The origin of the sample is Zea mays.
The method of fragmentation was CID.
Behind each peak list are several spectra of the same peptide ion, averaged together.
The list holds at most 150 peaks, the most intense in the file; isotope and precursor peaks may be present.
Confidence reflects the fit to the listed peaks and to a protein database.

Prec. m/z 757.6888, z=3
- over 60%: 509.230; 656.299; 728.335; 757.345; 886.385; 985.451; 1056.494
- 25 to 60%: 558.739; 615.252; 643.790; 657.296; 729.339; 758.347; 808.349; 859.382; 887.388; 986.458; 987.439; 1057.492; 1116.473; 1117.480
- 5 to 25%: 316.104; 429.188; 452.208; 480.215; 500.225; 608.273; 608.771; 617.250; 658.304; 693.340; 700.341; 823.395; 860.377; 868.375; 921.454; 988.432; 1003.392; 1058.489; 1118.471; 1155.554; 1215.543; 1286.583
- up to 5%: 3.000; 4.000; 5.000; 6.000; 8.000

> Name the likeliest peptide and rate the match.
IDEAADLMQEVAVETFGSM[Oxidation]AK
Probability: 0.99

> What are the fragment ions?
316.104 int DEA | 429.188 b4 | 452.208 y4 | 500.225 b5 | 509.230 y5 | 615.252 b6 | 656.299 y6 | 657.296 y6 M+1 | 658.304 y6 M+2 | 693.340 y7-CH4SO | 700.341 a7 | 728.335 b7 | 729.339 b7 M+1 | 859.382 b8 | 860.377 b8 M+1 | 868.375 y8-H2O | 886.385 y8 | 887.388 y8 M+1 | 921.454 y9-CH4SO | 985.451 y9 | 986.458 y9 M+1 | 987.439 b9 | 988.432 b9 M+1 | 1056.494 y10 | 1057.492 y10 M+1 | 1058.489 y10 M+2 | 1116.473 b10 | 1117.480 b10 M+1 | 1118.471 b10 M+2 | 1155.554 y11 | 1215.543 b11 | 1286.583 b12

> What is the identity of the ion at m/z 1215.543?
m/z 1215.543 is identified as b11, representing the first 11 residues (IDEAADLMQEV), charge 1+.

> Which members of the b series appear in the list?
b4, b5, b6, b7, b8, b9, b10, b11 and b12.

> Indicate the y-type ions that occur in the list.
y4, y5, y6, y8, y9, y10 and y11.